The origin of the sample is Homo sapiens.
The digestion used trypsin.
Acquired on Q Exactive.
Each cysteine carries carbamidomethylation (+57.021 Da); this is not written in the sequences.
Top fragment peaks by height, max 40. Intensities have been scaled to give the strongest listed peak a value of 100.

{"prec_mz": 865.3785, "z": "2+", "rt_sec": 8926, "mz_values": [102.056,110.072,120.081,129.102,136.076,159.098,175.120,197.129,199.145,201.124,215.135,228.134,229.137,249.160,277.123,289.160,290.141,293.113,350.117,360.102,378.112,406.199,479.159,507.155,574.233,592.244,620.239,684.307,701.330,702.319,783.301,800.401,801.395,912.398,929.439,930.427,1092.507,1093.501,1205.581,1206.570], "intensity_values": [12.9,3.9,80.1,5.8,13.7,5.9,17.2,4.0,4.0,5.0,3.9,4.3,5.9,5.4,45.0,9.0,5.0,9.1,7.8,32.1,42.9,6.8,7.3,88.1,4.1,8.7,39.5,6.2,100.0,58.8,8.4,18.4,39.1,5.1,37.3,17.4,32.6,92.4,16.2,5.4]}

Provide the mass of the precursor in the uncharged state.
1728.742 Da, which is the difference m/z − 1.00728 multiplied by 2.

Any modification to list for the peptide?
Nope.

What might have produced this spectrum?
CSFEIYEVPWEDR (prob. 99%)

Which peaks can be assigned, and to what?
- 102.056: imm E
- 120.081: imm F
- 136.076: imm Y
- 175.120: y1
- 290.141: y2
- 406.199: internal-EIY
- 684.307: y5-H2O
- 702.319: y5
- 801.395: y6
- 930.427: y7
- 1093.501: y8
- 1206.570: y9

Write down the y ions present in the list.
y1, y2, y5, y6, y7, y8 and y9.

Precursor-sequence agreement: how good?
From the calculated m/z, 865.3800, an error of -1.7 ppm follows.

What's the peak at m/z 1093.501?
m/z 1093.501 is labelled y8, which refers to the last 8 residues (YEVPWEDR), charge 1+.

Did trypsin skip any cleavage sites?
Missed sites: 0.